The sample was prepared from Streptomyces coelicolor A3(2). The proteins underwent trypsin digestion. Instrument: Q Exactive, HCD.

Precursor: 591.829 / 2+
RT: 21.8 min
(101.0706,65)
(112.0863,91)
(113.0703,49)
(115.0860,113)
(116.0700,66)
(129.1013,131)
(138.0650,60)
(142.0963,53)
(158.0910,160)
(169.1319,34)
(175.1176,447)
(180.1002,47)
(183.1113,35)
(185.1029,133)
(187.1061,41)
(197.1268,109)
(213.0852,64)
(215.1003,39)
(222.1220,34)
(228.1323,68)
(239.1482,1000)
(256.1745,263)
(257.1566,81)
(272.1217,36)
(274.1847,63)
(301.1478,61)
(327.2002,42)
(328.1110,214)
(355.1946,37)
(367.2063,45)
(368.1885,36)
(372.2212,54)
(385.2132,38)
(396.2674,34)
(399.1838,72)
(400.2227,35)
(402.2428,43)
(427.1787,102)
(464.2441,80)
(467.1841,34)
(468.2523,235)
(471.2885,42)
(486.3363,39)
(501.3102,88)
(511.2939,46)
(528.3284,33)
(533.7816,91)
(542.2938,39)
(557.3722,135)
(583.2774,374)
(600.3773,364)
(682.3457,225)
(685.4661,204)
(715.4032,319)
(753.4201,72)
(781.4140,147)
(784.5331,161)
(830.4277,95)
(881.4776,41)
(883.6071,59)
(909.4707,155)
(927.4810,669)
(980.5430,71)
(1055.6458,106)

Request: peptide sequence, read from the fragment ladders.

Given a precursor m/z of 591.829 and a charge of 2+, the neutral mass equals 1181.643 Da.

y-ion series, C-terminus onward, starting at 19.018 (water plus a proton):
y1 175.1176: +156.0998 = R
y2 274.1847: +99.0671 = V
y3 402.2428: +128.0581 = Q
y4 501.3102: +99.0674 = V
y5 600.3773: +99.0671 = V
y6 715.4032: +115.0259 = D
y7 830.4277: +115.0245 = D
y8 927.4810: +97.0533 = P
Delta mass, final y ion to intact peptide (MH+): 255.17 = a gap that fits R + V (order open)

b-ion ladder, read starting at the N-terminus, from a single proton (1.007):
b2 256.1745: +255.1672 = a gap that fits R + V (order open)
b4 468.2523: +212.0778 = a gap that fits D + P (order open)
b5 583.2774: +115.0251 = D
b6 682.3457: +99.0683 = V
b7 781.4140: +99.0683 = V
b8 909.4707: +128.0567 = Q
Beyond the last b ion, up to the whole peptide (MH+, less water): 255.17 = a gap that fits R + V (order open)

From these steps alone: {255.1672}PDDVVQVR.

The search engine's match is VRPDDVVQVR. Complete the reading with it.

255.1672: VR, 255.170 by calculation
The whole peptide comes to 1181.652 Da, against 1181.643 measured.

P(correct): 0.99
Annotated peaks:
mz,ion
175.1176,y(1)
274.1847,y(2)
402.2428,y(3)
501.3102,y(4)
600.3773,y(5)
715.4032,y(6)
830.4277,y(7)
927.4810,y(8)
464.2441,y(8)++
542.2938,y(9)++
256.1745,b(2)
468.2523,b(4)
583.2774,b(5)
682.3457,b(6)
781.4140,b(7)
909.4707,b(8)
158.0910,y(1)-NH3
257.1566,y(2)-NH3
385.2132,y(3)-NH3
533.7816,y(9)-NH3++
239.1482,b(2)-NH3
753.4201,a(7)
881.4776,a(8)
187.1061,int. DV-CO
213.0852,int. PD
215.1003,int. DV
228.1323,int. VQ
327.2002,int. VVQ
328.1110,int. PDD
427.1787,int. PDDV
101.0706,imm. Q
112.0863,imm. R-NH3
Likely interfering peptide: KGDVVKAVIVR [z=2] - b(3) 301.1478, y(4) 486.3363, y(5) 557.3722, y(6) 685.4661, y(7) 784.5331, y(10) 1055.6458